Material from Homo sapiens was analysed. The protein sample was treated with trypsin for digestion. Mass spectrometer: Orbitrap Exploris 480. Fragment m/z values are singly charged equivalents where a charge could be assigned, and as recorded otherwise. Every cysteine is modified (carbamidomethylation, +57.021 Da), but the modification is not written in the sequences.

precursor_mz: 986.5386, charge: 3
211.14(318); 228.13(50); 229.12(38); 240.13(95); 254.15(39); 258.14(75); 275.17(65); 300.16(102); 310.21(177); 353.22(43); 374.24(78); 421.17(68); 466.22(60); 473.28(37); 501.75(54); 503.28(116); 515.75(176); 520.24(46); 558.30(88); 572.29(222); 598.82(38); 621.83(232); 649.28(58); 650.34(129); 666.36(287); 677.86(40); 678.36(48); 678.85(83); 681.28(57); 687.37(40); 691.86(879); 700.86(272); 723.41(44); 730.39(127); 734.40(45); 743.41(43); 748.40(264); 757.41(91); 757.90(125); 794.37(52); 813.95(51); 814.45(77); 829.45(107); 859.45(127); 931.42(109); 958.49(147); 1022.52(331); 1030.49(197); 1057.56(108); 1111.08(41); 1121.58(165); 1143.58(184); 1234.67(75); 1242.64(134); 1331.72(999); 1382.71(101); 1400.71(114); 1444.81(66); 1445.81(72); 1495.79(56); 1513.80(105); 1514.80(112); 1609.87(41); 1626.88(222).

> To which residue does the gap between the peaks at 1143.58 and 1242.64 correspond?
The peaks are 99.06 apart, matching valine (V) with residue mass 99.07.

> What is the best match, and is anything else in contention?
DALEN[+0.9840]HLHVIVGTLIPLVYEQVEVQK
ID confidence: good

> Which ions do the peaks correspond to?
y(11) (1331.72) | b(13)-H2O++ (691.86) | y(8) (1022.52) | int. IP (211.14) | y(11)++ (666.36) | b(13)++ (700.86) | b(14)-H2O++ (748.40) | b(11)++ (621.83) | b(10)++ (572.29) | b(15) (1626.88) | b(9) (1030.49) | b(10) (1143.58) | int. PLV (310.21) | b(9)++ (515.75) | y(9) (1121.58) | b(11) (1242.64) | b(12)++ (650.34) | y(7) (859.45) | b(14)++ 13C (757.90) | y(4) (503.28) | b(13) (1400.71) | b(14) 13C (1514.80) | b(8) (931.42) | b(14) (1513.80) | b(3) (300.16) | b(13)-H2O (1382.71) | b(14)++ (757.41) | y(3) (374.24) | b(15)++ 13C (814.45) | y(10) (1234.67) | y(2)-NH3 (258.14) | y(12) 13C (1445.81) | int. YEQ (421.17) | y(12) (1444.81) | y(2) (275.17) | b(8)++ (466.22) | b(6) (681.28) | b(14)-H2O (1495.79) | b(7) (794.37) | b(15)++ (813.95) | int. QV (228.13) | int. VYEQ (520.24) | b(15)-NH3 (1609.87) | int. VE (229.12) | int. PLVY (473.28)